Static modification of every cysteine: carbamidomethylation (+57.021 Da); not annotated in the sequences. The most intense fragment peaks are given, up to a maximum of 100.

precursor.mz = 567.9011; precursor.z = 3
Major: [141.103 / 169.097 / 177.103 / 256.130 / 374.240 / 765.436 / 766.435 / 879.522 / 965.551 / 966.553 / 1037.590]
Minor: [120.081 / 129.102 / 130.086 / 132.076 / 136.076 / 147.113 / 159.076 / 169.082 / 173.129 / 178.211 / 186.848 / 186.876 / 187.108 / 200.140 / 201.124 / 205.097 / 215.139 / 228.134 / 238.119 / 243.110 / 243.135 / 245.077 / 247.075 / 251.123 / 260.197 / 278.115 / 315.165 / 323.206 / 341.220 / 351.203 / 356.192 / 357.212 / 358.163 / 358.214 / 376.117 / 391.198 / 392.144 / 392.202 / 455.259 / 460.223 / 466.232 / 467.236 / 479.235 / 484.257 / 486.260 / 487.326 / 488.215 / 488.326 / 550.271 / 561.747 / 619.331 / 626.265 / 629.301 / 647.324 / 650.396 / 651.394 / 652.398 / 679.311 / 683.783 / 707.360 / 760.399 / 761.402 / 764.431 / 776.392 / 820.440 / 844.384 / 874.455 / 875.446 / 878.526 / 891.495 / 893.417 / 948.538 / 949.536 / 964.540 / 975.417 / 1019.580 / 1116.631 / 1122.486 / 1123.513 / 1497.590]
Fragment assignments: a2 177.103, immonium F 120.081, y7 844.384, y1 147.113, y8 975.417, y1-H2O 129.102, y5 629.301, y1-NH3 130.086, b2 205.097, y12 1497.590, y11^2+ 683.783, y9^2+ 561.747, y9 1122.486, y8^2+ 488.215, y10^2+ 626.265
Possible sequences:
1) GFMDEFMSQHETDK (confidence 0.90)
Modified residues: none; Mass error: +0.2 ppm; Explained intensity: 14%; Observed mass: 1700.681 Da

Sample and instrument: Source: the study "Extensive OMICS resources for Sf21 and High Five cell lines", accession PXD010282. Organisms in this study: Spodoptera frugiperda and Trichoplusia ni. The sample: strain: High Five; material: cells; extract: tryptic peptides, high pH reversed-phase prefractionated; method: MaxQuant Andromeda peak list, HCD FTMS. Protease used: trypsin. Multiply charged fragments may be listed at their singly charged m/z, since the data were charge-deconvoluted.